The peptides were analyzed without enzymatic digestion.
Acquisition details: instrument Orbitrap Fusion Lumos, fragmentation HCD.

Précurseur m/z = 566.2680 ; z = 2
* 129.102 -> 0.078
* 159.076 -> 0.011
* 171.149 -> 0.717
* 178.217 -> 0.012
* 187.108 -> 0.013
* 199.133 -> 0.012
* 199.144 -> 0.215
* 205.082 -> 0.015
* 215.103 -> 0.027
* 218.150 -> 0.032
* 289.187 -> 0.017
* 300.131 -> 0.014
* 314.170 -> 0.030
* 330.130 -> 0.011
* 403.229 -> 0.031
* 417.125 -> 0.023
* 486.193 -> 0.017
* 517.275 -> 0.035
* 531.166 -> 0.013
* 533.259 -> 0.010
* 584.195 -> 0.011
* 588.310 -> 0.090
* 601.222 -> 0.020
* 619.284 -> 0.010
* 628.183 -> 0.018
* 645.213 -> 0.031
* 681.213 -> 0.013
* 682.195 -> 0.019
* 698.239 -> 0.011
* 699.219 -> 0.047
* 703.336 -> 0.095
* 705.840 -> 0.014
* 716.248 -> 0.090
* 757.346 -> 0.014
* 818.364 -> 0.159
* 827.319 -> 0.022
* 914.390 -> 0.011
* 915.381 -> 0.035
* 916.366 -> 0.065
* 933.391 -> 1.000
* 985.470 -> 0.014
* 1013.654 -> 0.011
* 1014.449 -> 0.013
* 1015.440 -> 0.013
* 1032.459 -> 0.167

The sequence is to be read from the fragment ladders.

Taking the precursor at m/z 566.2680 with its charge of 2+, we get a neutral mass of 1130.521 Da.

y fragments, read from the C-terminus, starting with one water and one proton (19.018):
y2 218.150: +199.132 = a gap that could be A + K
y3 289.187: +71.037 = A
y4 403.229: +114.042 = N
y5 517.275: +114.046 = N
y6 588.310: +71.035 = A
y7 703.336: +115.026 = D
y8 818.364: +115.028 = D
y9 933.391: +115.027 = D
y10 1032.459: +99.068 = V
MH+ minus the last y ion: 99.07 = V

b series from the N-terminal end, starting value H+ (1.007):
b2 199.144: +198.137 = a gap consistent with V + V
b3 314.170: +115.026 = D
b ion 914.390: +600.220 = a gap, not read here
Delta mass, final b ion to full peptide (MH+ minus water): 199.13 = a gap that could be A + K

Together the steps give VVDDDANNA<199.132>, with each open stretch written as its mass.

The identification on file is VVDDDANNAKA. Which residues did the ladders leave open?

199.132 Da is KA, whose residues add up to 199.132.
Calculated mass 1130.520 Da; observed 1130.521 Da.

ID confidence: almost certain
Fragment ions:
mz,ion
933.391,y9
171.149,a2
199.144,b2
1032.459,y10
818.364,y8
703.336,y7
588.310,y6
916.366,y9-17
517.275,y5
915.381,y9-18
218.150,y2
403.229,y4
314.170,b3
215.103,int VD
417.125,int DDDA
289.187,y3
300.131,int ANN
1015.440,y10-17
1014.449,y10-18
187.108,int VD-28
330.130,int VDD
914.390,b9